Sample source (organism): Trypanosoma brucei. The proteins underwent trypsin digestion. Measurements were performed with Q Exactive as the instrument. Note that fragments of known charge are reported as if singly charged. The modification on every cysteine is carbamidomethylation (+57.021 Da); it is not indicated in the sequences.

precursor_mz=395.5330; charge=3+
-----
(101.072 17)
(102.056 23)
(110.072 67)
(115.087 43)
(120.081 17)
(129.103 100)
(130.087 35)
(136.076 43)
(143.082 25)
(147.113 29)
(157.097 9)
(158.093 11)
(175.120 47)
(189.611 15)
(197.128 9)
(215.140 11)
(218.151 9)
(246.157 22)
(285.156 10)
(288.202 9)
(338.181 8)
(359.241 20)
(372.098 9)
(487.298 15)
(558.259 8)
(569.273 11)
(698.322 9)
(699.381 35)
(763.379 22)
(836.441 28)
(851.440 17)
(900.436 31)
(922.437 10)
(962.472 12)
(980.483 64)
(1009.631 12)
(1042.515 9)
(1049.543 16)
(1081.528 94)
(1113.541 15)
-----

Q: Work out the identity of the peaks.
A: 175.120 is y(1), 246.157 is y(2), 763.379 is y(7), 900.436 is y(8), 1042.515 is y(10), 1113.541 is y(11), 143.082 is b(2), 285.156 is b(4), 158.093 is y(1)-NH3, 699.381 is y(7)-CH4SO, 836.441 is y(8)-CH4SO, 115.087 is a(2), 102.056 is immonium E, 110.072 is immonium H

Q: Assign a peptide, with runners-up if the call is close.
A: AAAAHGLM[+15.9949]AEAR
ID confidence: 99%

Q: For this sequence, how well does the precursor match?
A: Against the calculated m/z of 395.5329, the error is +0.3 ppm.

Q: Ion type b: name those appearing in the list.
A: b2 and b4.